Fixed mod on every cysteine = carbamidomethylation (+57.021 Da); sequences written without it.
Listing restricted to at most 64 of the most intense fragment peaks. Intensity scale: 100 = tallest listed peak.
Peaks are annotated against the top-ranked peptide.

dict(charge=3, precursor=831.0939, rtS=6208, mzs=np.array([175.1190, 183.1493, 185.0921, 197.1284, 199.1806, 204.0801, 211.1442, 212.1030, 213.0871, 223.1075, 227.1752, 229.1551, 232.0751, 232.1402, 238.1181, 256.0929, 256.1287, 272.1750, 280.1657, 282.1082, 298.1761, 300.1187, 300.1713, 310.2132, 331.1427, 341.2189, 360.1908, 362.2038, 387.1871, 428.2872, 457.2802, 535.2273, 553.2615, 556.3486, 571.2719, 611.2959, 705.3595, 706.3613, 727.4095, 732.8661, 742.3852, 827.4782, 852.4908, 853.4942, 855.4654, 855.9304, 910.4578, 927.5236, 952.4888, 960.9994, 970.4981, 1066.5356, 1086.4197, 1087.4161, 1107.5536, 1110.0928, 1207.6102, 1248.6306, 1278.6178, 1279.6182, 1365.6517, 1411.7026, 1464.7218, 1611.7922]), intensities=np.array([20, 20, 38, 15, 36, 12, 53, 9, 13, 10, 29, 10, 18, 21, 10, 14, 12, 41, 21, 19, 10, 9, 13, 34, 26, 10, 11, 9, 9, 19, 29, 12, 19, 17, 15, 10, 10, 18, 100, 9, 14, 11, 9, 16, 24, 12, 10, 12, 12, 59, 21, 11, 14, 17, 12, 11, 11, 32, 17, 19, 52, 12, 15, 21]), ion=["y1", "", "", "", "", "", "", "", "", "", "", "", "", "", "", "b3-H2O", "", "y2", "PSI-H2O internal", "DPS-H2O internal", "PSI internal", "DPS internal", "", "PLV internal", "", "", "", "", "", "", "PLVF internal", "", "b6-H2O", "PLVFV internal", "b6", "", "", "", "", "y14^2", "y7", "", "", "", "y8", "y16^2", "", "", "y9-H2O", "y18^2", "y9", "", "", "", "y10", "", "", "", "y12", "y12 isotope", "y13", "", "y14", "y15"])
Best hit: GTDPSIPLVFVSGNHDLGNTPTPR
Confidence: 0.99
Modifications: none
Error: +3.8 ppm
Bonds covered: 12 of 23
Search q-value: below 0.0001

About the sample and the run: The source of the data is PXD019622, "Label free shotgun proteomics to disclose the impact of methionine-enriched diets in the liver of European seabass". Biological source: Dicentrarchus labrax. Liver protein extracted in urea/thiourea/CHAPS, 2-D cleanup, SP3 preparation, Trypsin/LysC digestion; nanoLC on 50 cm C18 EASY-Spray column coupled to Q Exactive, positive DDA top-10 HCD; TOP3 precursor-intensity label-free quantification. Experimental condition: material: liver; time: 85 days of feeding. The enzyme used for digestion was trypsin. Measured on Q Exactive.